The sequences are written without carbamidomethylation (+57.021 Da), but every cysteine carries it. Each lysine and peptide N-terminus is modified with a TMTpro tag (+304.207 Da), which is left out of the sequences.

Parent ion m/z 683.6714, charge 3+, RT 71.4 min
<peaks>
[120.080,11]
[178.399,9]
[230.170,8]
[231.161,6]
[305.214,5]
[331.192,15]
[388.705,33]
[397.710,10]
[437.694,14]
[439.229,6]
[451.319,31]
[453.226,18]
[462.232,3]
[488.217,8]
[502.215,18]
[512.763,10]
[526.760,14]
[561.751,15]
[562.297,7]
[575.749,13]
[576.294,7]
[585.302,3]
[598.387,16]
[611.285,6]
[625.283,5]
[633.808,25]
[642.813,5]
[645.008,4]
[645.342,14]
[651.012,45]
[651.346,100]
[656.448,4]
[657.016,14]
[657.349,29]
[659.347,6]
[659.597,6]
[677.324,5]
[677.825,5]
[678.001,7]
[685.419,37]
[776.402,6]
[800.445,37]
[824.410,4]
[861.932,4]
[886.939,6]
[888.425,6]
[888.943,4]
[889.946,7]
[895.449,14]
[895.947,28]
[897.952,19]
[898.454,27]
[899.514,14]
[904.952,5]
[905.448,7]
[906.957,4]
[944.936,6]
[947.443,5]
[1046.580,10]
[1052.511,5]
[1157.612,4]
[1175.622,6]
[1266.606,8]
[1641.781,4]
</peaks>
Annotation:
120.080: Imm-F
231.161: b1²⁺
305.214: tag ion
331.192: b3-H3PO4²⁺
388.705: b4-H3PO4²⁺
437.694: b4²⁺
451.319: y1
453.226: b5-H3PO4²⁺
502.215: b5²⁺
526.760: b6-H3PO4²⁺
575.749: b6²⁺
576.294: b7-H3PO4²⁺
598.387: y2
625.283: b7²⁺
633.808: b8-H3PO4²⁺
651.012: parent-H3PO4³⁺
651.346: parent-H3PO4³⁺ iso1
677.324: b9-H3PO4²⁺
677.825: b9-H3PO4²⁺ iso1
678.001: parent-NH3³⁺
685.419: y3
776.402: b4-H3PO4
800.445: y4
899.514: y5
905.448: b5-H3PO4
1046.580: y6
1052.511: b6-H3PO4
1157.612: y7-H2O
1175.622: y7
1266.606: b8-H3PO4
Proposed sequence: RMS[+79.9663]DEFVDSFK (confidence 0.99)
Mods: phosphorylation on S3
Formula: C75[13C]14H140N17[15N]4O29PS
Matched intensity: 63%
Bonds covered: 8 of 10
Taxon: Homo sapiens
Observed mass: 2047.992 Da

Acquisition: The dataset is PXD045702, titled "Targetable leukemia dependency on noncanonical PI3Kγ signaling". The sample analysed here came from Homo sapiens. Sample conditions: extract: phosphopeptide enrichment (Fe-NTA). Proteolysis: trypsin. Mass spectrometer: Orbitrap Fusion Lumos. Fragmentation method: HCD.